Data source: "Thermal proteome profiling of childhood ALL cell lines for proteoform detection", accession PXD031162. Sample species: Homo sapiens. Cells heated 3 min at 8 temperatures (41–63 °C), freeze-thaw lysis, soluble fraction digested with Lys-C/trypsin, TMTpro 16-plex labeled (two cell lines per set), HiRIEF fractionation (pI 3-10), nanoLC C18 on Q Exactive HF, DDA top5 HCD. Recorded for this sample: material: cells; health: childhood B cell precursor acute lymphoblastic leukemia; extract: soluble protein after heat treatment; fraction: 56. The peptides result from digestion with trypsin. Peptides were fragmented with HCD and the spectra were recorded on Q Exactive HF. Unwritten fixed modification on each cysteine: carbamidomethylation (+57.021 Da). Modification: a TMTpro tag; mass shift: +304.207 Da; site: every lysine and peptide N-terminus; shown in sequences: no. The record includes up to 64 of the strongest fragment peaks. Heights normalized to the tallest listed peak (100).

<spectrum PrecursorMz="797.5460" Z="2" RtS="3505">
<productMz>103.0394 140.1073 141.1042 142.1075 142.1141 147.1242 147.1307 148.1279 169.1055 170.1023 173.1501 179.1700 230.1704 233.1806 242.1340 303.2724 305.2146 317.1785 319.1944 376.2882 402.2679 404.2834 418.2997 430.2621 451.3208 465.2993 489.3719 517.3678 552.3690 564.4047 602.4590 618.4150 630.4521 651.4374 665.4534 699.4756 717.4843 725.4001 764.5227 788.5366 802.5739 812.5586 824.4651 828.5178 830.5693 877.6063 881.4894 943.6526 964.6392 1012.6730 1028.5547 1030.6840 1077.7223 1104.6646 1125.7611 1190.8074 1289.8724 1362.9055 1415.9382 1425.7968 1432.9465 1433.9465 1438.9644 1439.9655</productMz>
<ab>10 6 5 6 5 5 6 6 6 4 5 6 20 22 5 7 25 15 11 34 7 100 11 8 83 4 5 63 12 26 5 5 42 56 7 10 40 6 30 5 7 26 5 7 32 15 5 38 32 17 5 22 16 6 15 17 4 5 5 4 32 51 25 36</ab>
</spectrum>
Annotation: 451.3208 = y1 | 564.4047 = y2 | 651.4374 = y3 | 764.5227 = y4 | 877.6063 = y5 | 964.6392 = y6 | 1077.7223 = y7 | 1190.8074 = y8 | 404.2834 = b1 | 517.3678 = b2 | 630.4521 = b3 | 717.4843 = b4 | 830.5693 = b5 | 943.6526 = b6 | 1030.6840 = b7 | 699.4756 = b4-H2O | 812.5586 = b5-H2O | 1012.6730 = b7-H2O | 1125.7611 = b8-H2O | 376.2882 = a1 | 489.3719 = a2 | 602.4590 = a3 | 802.5739 = a5 | 788.5366 = precursor-H2O(2+) | 305.2146 = whole tag
Proposed sequence: VLLSLLSIK
Confidence: 0.99
Next best: nothing close
Formula: C63[13C]14H138N12[15N]4O18; Share of listed intensity explained: 66%; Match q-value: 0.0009; Protein match: DDB1- and CUL4-associated factor 1 (DCAF1, Q9Y4B6); Location: 737-745